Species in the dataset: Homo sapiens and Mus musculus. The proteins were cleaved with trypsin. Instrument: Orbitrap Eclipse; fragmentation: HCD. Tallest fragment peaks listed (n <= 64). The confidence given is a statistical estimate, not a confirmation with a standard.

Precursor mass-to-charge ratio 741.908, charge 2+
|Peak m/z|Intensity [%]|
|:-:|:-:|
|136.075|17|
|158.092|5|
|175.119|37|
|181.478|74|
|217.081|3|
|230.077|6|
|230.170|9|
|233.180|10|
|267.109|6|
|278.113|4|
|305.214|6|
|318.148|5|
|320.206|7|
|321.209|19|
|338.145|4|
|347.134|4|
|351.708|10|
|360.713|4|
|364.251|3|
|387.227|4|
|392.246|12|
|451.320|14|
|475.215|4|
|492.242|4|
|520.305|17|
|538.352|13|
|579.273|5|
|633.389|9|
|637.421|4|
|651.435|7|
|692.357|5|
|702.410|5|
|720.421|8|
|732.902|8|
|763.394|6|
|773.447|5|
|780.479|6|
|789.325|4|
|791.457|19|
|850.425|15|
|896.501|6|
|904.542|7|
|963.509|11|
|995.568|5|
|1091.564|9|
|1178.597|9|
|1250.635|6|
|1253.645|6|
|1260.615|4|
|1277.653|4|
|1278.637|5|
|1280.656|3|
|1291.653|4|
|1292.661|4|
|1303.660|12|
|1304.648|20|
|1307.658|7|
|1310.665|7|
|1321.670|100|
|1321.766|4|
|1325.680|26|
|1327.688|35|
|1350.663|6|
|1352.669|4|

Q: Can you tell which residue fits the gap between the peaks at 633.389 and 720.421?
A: Peak-to-peak difference 87.032; matches serine (S), residue mass 87.032.

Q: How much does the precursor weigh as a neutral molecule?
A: From (m/z − 1.00728) × 2 we get 1481.801 Da.

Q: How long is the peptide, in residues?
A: 11 residues long.

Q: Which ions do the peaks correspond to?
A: 175.119 (y1), 492.242 (y4), 579.273 (y5), 692.357 (y6), 763.394 (y7), 850.425 (y8), 963.509 (y9), 1091.564 (y10), 392.246 (b1), 520.305 (b2), 633.389 (b3), 720.421 (b4), 791.457 (b5), 904.542 (b6), 158.092 (y1-NH3), 475.215 (y4-NH3), 702.410 (b4-H2O), 773.447 (b5-H2O), 364.251 (a1), 732.902 (prec-H2O++), 305.214 (whole tag)

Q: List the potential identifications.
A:
* (tmtpro)-SQISALSSTER - high, 99%

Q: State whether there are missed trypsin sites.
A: None were missed.

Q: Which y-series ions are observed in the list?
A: y1, y4, y5, y6, y7, y8, y9 and y10.

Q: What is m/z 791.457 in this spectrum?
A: m/z 791.457 is assigned as b5, that is, the first 5 residues (SQISA), charge 1+.